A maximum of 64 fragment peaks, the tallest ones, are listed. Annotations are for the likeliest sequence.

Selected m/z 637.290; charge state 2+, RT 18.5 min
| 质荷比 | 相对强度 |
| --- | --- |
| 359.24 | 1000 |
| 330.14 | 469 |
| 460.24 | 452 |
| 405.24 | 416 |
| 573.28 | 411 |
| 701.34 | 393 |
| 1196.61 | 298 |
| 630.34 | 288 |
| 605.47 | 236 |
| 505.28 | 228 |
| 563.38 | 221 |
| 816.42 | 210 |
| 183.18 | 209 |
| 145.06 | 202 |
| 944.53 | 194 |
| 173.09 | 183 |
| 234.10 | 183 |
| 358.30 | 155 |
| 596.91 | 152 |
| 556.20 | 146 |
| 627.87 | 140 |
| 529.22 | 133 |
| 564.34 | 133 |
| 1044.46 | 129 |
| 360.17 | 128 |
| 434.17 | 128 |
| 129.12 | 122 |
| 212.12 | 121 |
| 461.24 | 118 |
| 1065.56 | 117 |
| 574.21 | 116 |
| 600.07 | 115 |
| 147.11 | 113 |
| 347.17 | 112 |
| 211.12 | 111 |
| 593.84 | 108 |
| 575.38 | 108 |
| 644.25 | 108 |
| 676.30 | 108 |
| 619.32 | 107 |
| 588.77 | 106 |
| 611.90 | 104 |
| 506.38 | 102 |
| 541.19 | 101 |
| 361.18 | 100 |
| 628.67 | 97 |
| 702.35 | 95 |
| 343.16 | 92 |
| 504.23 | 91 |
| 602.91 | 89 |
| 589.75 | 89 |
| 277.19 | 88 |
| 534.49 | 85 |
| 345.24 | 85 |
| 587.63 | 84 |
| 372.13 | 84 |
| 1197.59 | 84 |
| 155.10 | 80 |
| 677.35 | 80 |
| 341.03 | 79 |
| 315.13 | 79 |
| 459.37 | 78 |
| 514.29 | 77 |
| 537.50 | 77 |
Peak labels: 147.11 -> y1 +K | 359.24 -> y3 +PD | 460.24 -> y4 +T | 630.34 -> y6 +GL | 701.34 -> y7 +A | 816.42 -> y8 +D | 944.53 -> y9 +Q | 183.18 -> b2 +(pyro)-QA | 330.14 -> b3 +M(ox) | 644.25 -> b6 +QDA | 129.12 -> y1-H2O | 537.50 -> y10-H2O 2+ | 556.20 -> b5-NH3 | 155.10 -> a2 | 573.28 -> y5 or b5 | 360.17 -> y3 M+1 | 461.24 -> y4 M+1 | 702.35 -> y7 M+1
Putative peptide: (pyro)-QAM(ox)QDAGLTPDK, 0.99
Molecular formula: C52H84N14O21S
Intensity explained: 44%
Species: Ruminiclostridium cellulolyticum

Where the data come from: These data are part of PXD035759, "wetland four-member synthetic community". The sample: organism: Ruminiclostridium cellulolyticum + Desulfovibrio vulgaris + Methanospirillum hungatei + Methanosaeta concilii; strain: H10 + Hildenborough + JF-1 + GP6; material: cells (quad-culture cell pellet); medium: modified VM medium with 10 g/L cellulose. Proteins were proteolysed with trypsin. Acquisition: HCD on LTQ Orbitrap Elite. The fragment scans are low resolution (about ±0.5 m/z).